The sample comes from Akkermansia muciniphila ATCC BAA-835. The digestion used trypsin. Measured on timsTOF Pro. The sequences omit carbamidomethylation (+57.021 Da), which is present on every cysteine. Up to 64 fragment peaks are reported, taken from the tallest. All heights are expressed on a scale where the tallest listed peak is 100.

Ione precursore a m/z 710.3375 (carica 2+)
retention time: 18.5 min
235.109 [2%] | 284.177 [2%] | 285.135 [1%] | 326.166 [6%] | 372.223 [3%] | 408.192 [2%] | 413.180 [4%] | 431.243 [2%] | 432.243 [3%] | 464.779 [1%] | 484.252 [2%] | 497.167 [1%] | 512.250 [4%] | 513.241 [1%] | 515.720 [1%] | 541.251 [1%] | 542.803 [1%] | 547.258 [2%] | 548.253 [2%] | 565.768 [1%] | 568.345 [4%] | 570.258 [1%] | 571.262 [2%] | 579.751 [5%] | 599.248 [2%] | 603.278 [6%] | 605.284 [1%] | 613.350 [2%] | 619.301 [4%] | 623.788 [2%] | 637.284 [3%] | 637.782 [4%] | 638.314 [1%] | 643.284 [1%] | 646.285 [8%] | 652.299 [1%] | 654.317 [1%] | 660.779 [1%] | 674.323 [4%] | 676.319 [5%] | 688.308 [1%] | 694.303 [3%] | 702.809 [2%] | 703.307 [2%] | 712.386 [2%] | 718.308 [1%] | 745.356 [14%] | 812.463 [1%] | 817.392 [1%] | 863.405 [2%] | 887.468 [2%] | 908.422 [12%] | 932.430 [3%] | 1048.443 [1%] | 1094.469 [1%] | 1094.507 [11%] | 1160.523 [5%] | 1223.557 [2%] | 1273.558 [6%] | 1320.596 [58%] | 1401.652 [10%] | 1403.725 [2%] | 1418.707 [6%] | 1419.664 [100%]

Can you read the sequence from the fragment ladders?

The neutral mass calculated from the precursor m/z 710.3375 and charge 2+ is 1418.660 Da.

Here is the y series, read from the C-terminus and starting from water plus a proton (19.018):
y2 284.177: +265.159 = a gap that may be H + K (this step gives no order)
y3 431.243: +147.066 = F
y5 603.278: +172.035 = a gap that may be D + G (this step gives no order)
y6 674.323: +71.045 = A
y7 745.356: +71.033 = A
y8 908.422: +163.066 = Y
y9 1094.507: +186.085 = W
y10 1223.557: +129.050 = E
y11 1320.596: +97.039 = P
What remains between the final y ion and the whole peptide (MH+)? 99.07 = V

b-ion series, N-terminus onward, starting at 1.007 (a proton):
b 326.166: +325.159 = unidentified residues
b 512.250: +186.084 = W
b 817.392: +305.142 = unidentified residues
b 1273.558: +456.166 = unidentified residues
Remainder from the last b ion to MH+ minus water: 128.10 = K

The complement of y 284.177 lies 137.06 from b 1273.558: H

Result: VPEWYAA[gap 172.035]FHK, incomplete where a mass is shown.

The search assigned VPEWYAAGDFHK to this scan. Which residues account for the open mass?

- GD: calculated 172.048, observed 172.035
Whole peptide: calculated 1418.662 Da, measured 1418.660.

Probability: 99%
Explained peaks:
| m/z | ion |
|---|---|
| 284.177 | y2 |
| 431.243 | y3 |
| 603.278 | y5 |
| 674.323 | y6 |
| 745.356 | y7 |
| 908.422 | y8 |
| 1094.507 | y9 |
| 1223.557 | y10 |
| 1320.596 | y11 |
| 326.166 | b3 |
| 512.250 | b4 |
| 817.392 | b7 |
| 1273.558 | b11 |
| 637.284 | b11^2 |
| 652.299 | y11-NH3^2 |
| 484.252 | a4 |
| 1419.664 | p |
| 413.180 | internal PEW |
| 637.782 | b11^2 isotope |